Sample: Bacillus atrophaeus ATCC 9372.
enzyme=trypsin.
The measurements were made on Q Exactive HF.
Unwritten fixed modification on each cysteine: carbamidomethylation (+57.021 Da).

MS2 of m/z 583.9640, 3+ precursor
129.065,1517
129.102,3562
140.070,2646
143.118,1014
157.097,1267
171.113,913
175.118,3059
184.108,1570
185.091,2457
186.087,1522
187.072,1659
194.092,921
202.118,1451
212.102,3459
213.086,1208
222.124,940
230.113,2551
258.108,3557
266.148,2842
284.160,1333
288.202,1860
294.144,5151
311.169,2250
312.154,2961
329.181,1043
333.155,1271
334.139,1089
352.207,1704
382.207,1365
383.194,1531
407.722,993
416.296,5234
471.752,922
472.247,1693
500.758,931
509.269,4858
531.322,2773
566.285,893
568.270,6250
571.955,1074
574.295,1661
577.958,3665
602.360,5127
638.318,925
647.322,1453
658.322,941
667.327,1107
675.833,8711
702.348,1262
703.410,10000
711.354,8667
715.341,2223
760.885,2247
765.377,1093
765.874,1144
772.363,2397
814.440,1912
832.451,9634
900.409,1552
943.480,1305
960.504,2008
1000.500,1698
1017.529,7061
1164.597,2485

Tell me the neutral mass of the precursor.
That works out to 1748.870 Da: (m/z − 1.00728) × 3.

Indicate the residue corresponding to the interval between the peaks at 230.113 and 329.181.
A gap of 99.068 fits valine (V), residue mass 99.068.

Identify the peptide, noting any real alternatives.
1. QTVAGEFGQETADKLR [very high, 99%]

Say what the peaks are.
m/z 129.065: internal AG
m/z 143.118: internal VA-CO
m/z 171.113: internal VA
m/z 175.118: y1
m/z 186.087: internal GQ
m/z 187.072: internal GE
m/z 202.118: a2
m/z 212.102: b2-H2O
m/z 213.086: b2-NH3
m/z 230.113: b2
m/z 258.108: internal QE
m/z 288.202: y2
m/z 311.169: b3-H2O
m/z 312.154: b3-NH3
m/z 329.181: b3
m/z 333.155: internal FGQ
m/z 334.139: internal GEF
m/z 352.207: y6++
m/z 382.207: b4-H2O
m/z 383.194: b4-NH3
m/z 407.722: y7-H2O++
m/z 416.296: y3
m/z 471.752: y8-H2O++
m/z 472.247: y8-NH3++
m/z 500.758: y9-NH3++
m/z 509.269: y9++
m/z 531.322: y4
m/z 568.270: b6-H2O
m/z 577.958: precursor-H2O+++
m/z 602.360: y5
m/z 638.318: y11-H2O++
m/z 647.322: y11++
m/z 667.327: y12-NH3++
m/z 675.833: y12++
m/z 702.348: y13-H2O++
m/z 703.410: y6
m/z 711.354: y13++
m/z 715.341: b7-H2O
m/z 760.885: y14++
m/z 772.363: b8-H2O
m/z 814.440: y7-H2O
m/z 832.451: y7
m/z 943.480: y8-NH3
m/z 960.504: y8
m/z 1000.500: y9-NH3
m/z 1017.529: y9
m/z 1164.597: y10

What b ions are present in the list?
b2 and b3.

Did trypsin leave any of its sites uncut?
The sequence shows 1: after K14.

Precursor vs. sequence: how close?
By calculation the m/z is 583.9637, which means an error of +0.5 ppm.

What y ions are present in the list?
y1, y2, y3, y4, y5, y6, y7, y8, y9, y10, y11, y12, y13 and y14.